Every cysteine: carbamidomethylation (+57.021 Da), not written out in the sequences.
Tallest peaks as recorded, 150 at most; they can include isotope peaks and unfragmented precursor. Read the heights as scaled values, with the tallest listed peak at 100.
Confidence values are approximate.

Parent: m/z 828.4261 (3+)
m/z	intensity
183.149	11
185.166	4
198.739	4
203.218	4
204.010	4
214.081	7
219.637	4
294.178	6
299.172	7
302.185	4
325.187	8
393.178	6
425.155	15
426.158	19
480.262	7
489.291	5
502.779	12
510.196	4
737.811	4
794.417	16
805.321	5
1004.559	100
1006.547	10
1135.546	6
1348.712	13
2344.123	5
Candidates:
#1 GSFTQLECLVSGSLPINVTWFK (prob. 0.90)
Formula: C114H175N27O33S
Calculated monoisotopic mass: 2482.2566 Da
Precursor error: -0.1 ppm
Intensity explained: 60%
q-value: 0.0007
Source protein: Titin isoform X1 (ttn.2, A0AC58GHF7)
Organism: Danio rerio
Assigned peaks: y2 = 294.18; PIN internal = 325.19; b4 = 393.18; y3 = 480.26; y8^2+ = 502.78; y6 = 794.42; y8 = 1004.56; b10 = 1135.55; y12 = 1348.71

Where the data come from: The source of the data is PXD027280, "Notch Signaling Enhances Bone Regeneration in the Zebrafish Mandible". In terms of species, the sample is from Danio rerio. Conditions of this sample: material: regenerating mandible tissue. Protein cleavage by trypsin. The data come from Q Exactive HF. Fragment peaks have been charge-reduced to 1+ wherever their charge could be determined.